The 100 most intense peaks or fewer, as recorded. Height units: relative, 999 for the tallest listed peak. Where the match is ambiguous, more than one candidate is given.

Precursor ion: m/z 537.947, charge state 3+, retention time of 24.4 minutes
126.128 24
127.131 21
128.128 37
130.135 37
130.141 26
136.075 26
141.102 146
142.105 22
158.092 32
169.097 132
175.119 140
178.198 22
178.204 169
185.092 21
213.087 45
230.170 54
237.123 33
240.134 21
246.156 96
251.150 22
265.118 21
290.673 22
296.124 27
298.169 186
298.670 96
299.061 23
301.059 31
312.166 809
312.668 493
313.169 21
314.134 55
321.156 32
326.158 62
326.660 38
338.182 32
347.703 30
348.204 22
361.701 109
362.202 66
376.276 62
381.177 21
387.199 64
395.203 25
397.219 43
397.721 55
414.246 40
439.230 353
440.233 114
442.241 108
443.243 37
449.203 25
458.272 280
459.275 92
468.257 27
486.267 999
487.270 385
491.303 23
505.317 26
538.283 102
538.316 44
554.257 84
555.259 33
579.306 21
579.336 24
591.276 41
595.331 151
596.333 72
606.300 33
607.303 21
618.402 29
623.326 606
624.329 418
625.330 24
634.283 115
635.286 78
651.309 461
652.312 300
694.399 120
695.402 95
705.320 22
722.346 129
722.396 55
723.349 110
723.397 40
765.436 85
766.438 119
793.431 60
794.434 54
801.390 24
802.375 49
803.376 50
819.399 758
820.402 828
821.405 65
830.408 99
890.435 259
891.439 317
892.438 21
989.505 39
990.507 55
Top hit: RETVHVAPAPDTYR
Est. probability: 0.99
Modifications: none
Calculated mass: 1610.8165 Da
Explained intensity: 76%
Protein match: Ethanolamine-phosphate phospho-lyase (Etnppl, Q8BWU8)
Position in protein: 162-175
Observed mass: 1610.819 Da
Stretches of unproven order: R1-T3
Fragment ions:
  126.13 reporter
  127.13 reporter
  128.13 reporter
  130.14 reporter
  130.14 reporter
  136.08 imm Y
  141.10 internal-AP-CO
  142.11 internal-AP-CO M+1
  158.09 y1-NH3
  169.10 internal-AP
  175.12 y1
  185.09 internal-PD-CO
  213.09 internal-PD
  237.12 internal-TY-CO
  240.13 internal-APA
  265.12 internal-TY
  296.12 internal-PDT-H2O
  312.17 b5++
  312.67 b5++ M+1
  313.17 b5++ M+2
  314.13 internal-PDT
  321.16 y2-NH3
  326.16 y5++
  326.66 y5++ M+1
  338.18 y2
  361.70 b6++
  362.20 b6++ M+1
  381.18 internal-PAPD
  387.20 b3
  397.22 b7++
  439.23 y3
  440.23 y3 M+1
  458.27 a4
  459.28 a4 M+1
  468.26 b4-H2O
  486.27 b4
  487.27 b4 M+1
  554.26 y4
  555.26 y4 M+1
  595.33 a5
  596.33 a5 M+1
  606.30 b5-NH3
  607.30 b5-NH3 M+1
  623.33 b5
  624.33 b5 M+1
  625.33 b5 M+2
  634.28 y5-NH3
  635.29 y5-NH3 M+1
  651.31 y5
  652.31 y5 M+1
  694.40 a6
  695.40 a6 M+1
  705.32 y6-NH3
  722.35 y6
  722.40 b6
  723.35 y6 M+1
  723.40 b6 M+1
  765.44 a7
  793.43 b7
  794.43 b7 M+1
  801.39 y7-H2O
  802.38 y7-NH3
  803.38 y7-NH3 M+1
  819.40 y7
  890.44 y8
  989.51 y9

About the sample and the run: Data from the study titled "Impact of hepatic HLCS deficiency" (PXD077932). Species sampled: Mus musculus. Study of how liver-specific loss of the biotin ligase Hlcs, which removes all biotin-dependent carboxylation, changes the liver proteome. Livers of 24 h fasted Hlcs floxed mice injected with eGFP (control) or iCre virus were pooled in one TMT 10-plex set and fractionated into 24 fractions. Recorded for this sample: run type: fraction series; material: liver; genotype: Hlcs floxed; time: 24 h fasted; tmt mix: eGFP-injected control and iCre-injected Hlcs liver knockout; fraction: 24. Digest: trypsin. Spectra were recorded on Orbitrap Fusion Lumos using HCD fragmentation.